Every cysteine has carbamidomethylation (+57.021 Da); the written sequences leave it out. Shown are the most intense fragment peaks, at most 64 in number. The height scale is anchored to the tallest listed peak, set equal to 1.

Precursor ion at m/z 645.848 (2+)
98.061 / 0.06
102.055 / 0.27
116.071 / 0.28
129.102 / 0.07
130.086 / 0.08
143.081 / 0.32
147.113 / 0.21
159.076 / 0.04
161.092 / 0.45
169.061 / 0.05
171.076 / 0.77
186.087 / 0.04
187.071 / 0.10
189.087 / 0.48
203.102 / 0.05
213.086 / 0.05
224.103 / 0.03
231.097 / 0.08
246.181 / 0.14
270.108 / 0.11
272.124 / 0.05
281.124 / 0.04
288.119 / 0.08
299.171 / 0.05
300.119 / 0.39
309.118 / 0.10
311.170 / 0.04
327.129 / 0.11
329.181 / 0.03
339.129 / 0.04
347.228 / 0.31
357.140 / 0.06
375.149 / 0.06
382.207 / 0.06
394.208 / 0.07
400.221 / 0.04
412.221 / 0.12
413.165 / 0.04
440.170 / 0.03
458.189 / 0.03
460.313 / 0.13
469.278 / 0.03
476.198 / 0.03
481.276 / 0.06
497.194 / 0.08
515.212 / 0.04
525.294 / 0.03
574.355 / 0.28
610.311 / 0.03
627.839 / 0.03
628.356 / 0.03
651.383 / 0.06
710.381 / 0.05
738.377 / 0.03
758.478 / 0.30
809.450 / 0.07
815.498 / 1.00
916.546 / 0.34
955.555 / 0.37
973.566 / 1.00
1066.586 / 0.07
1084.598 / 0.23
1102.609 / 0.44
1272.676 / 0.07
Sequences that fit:
1. STEGTGIANLTVK: 0.99
Modified residues: none
Chemical formula: C54H95N15O21
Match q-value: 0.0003
Species: Flavobacterium johnsoniae
Observed mass: 1289.681 Da
Order taken from the database: S1-T2, I7-A8
Fragment annotation: 147.113 [y1], 246.181 [y2], 347.228 [y3], 460.313 [y4], 574.355 [y5], 758.478 [y7], 815.498 [y8], 916.546 [y9], 973.566 [y10], 1102.609 [y11], 189.087 [b2], 375.149 [b4], 476.198 [b5], 129.102 [y1-H2O], 130.086 [y1-NH3], 955.555 [y10-H2O], 1084.598 [y11-H2O], 171.076 [b2-H2O], 300.119 [b3-H2O], 357.140 [b4-H2O], 458.189 [b5-H2O], 515.212 [b6-H2O], 161.092 [a2], 159.076 [int(GT)], 169.061 [int(EG-H2O)], 186.087 [int(AN)], 187.071 [int(EG)], 203.102 [int(TE-CO)], 213.086 [int(TE-H2O)], 231.097 [int(TE)], 270.108 [int(TEG-H2O)], 288.119 [int(TEG)], 299.171 [int(IAN)], 311.170 [int(NLT-H2O)], 329.181 [int(NLT)], 400.221 [int(ANLT)], 102.055 [imm. E]

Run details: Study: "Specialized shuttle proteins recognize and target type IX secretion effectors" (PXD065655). The sample comes from Flavobacterium johnsoniae. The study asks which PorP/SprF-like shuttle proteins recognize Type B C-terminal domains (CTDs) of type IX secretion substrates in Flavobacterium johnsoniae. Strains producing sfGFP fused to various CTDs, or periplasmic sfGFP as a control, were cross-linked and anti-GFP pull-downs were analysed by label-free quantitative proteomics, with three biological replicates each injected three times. The proteins were cleaved with trypsin. The measurements were made on Q Exactive Plus. The software merged each recognised isotope cluster into one peak at charge 1.